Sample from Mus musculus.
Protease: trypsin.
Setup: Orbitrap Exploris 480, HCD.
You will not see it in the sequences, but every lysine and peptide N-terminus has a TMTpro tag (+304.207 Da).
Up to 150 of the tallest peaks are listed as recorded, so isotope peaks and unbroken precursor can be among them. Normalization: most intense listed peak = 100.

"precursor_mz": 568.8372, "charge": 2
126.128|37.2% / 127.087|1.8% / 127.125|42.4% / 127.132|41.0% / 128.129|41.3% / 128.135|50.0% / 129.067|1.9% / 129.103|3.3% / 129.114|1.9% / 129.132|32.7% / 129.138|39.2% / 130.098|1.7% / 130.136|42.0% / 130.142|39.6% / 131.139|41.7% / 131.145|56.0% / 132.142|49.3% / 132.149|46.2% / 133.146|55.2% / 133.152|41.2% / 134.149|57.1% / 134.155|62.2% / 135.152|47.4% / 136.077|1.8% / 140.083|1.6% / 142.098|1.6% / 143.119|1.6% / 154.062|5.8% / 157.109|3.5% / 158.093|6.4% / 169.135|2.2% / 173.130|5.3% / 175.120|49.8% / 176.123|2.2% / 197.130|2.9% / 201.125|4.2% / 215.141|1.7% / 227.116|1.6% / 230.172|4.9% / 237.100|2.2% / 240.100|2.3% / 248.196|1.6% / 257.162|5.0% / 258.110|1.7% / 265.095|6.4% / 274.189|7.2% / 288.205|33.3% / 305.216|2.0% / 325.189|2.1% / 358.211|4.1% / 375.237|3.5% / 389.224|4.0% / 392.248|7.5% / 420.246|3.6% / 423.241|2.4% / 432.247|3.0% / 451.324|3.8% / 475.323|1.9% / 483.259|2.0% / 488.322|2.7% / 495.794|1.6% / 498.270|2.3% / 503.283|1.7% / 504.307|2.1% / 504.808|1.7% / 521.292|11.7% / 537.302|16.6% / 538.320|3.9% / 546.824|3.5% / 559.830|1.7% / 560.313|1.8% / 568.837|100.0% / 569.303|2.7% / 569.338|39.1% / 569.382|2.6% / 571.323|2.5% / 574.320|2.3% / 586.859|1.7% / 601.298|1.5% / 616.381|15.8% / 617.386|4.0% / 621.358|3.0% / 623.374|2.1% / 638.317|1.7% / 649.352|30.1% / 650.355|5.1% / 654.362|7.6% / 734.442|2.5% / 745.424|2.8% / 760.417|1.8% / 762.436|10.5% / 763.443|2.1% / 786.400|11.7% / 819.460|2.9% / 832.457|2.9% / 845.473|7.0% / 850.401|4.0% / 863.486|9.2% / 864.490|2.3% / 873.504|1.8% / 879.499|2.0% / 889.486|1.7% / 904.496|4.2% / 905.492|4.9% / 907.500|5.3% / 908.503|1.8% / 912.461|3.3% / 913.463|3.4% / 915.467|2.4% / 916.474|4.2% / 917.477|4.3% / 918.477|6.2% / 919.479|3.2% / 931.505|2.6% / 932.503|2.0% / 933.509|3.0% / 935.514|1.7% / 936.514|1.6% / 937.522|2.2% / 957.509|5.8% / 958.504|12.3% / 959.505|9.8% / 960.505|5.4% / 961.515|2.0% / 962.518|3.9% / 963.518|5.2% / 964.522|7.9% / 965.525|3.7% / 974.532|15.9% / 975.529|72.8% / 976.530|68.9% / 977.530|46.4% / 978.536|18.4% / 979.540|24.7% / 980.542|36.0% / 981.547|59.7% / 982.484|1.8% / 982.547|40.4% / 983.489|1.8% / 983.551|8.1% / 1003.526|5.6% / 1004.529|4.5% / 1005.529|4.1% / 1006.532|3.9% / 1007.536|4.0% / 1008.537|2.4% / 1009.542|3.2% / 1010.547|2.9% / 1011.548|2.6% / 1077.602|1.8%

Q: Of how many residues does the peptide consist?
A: 7 residues in total.

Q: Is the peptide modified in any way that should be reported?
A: No, none to report.

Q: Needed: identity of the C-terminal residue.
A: That is arginine (R).

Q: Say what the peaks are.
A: 568.84 precursor^2, 134.16 reporter, 134.15 reporter, 131.15 reporter, 133.15 reporter, 128.14 reporter, 175.12 y(1), 132.14 reporter, 135.15 reporter, 132.15 reporter, 127.13 reporter, 130.14 reporter, 131.14 reporter, 128.13 reporter, 133.15 reporter, 127.13 reporter, 130.14 reporter, 129.14 reporter, 569.34 precursor^2 isotope, 126.13 reporter, 129.13 reporter, 649.35 b(3), 616.38 y(5), 521.29 b(2), 762.44 b(4), 863.49 b(5), 392.25 b(1), 274.19 y(2), 845.47 b(5)-H2O, 158.09 y(1)-NH3, 650.36 b(3) isotope, 257.16 y(2)-NH3, 358.21 y(3)-NH3, 617.39 y(5) isotope, 375.24 y(3), 157.11 y(1)-H2O, 621.36 a(3), 745.42 y(6), 488.32 y(4), 734.44 a(4), 864.49 b(5) isotope, 176.12 y(1) isotope, 763.44 b(4) isotope, 305.22 tag ion, 129.11 immonium R, 503.28 b(2)-H2O, 559.83 precursor-H2O^2

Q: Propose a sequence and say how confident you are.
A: SEQITVR
Certainty: confident

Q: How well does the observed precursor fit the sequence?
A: Expected m/z 568.8334; deviation +6.7 ppm.

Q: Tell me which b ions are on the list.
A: b1, b2, b3, b4 and b5.

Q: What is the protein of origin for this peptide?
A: Inactive dipeptidyl peptidase 10 (Dpp10, Q6NXK7), residues 411 to 417.

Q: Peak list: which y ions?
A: y1, y2, y3, y4, y5 and y6.